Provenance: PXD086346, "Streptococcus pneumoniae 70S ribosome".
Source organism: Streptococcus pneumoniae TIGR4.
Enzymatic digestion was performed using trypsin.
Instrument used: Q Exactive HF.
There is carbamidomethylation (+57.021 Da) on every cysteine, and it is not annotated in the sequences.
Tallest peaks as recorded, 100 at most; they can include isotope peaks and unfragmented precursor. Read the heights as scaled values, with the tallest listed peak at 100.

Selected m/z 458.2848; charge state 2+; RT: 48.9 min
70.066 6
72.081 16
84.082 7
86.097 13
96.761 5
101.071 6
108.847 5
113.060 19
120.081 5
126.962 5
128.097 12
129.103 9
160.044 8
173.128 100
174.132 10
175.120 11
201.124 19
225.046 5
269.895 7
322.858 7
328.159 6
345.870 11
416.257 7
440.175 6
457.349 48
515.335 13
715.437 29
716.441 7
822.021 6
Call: TVSIVLQR
Reliability: 95%
PTMs: none
Formula: C40H74N12O12
Calculated mass: 914.5549 Da
Mass error: +0.1 ppm
Explained intensity: 56%
Cleavages seen: 4 of 7
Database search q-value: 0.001
Protein's organism: Streptococcus pneumoniae
Order not fixed by the main ion series: T1-V2, S3-I4, L6-Q7
Ions assigned: 72.08 imm(V), 86.10 imm(L/I), 101.07 imm(Q), 173.13 a2, 174.13 a2 isotope, 175.12 y1, 201.12 b2, 416.26 y3, 515.34 y4, 715.44 y6, 716.44 y6 isotope